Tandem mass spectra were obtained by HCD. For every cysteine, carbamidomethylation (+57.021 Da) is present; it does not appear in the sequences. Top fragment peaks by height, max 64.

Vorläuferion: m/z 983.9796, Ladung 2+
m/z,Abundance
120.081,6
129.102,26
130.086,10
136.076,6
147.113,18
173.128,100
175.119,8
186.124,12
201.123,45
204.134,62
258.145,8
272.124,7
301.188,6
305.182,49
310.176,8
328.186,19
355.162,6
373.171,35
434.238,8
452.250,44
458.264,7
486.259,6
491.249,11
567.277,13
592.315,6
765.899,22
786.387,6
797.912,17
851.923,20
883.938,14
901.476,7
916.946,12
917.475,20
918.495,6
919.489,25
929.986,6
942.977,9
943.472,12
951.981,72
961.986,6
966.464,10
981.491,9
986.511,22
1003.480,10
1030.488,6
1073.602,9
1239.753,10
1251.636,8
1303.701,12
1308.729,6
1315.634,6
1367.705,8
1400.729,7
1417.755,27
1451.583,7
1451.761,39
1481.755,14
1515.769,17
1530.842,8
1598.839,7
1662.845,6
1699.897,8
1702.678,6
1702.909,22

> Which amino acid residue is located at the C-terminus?
K = lysine.

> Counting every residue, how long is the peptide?
Number of residues: 18.

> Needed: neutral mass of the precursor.
1965.945 Da, from (m/z − 1.00728) × 2.

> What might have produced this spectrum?
TVGDINTERPGM[+15.9949]LDFTGK (99%)

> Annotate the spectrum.
Imm-F	120.081
y(1)-H2O	129.102
y(1)-NH3	130.086
y(1)	147.113
a(2)	173.128
y(2)-H2O	186.124
b(2)	201.123
y(2)	204.134
b(3)	258.145
int(VGD)	272.124
y(3)	305.182
b(4)-H2O	355.162
b(4)	373.171
y(4)-H2O	434.238
y(4)	452.250
a(5)	458.264
b(5)	486.259
y(5)	567.277
y(9)-CH4SO	917.475
prec-CH4SO^2	951.981

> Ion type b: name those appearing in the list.
b2, b3, b4 and b5.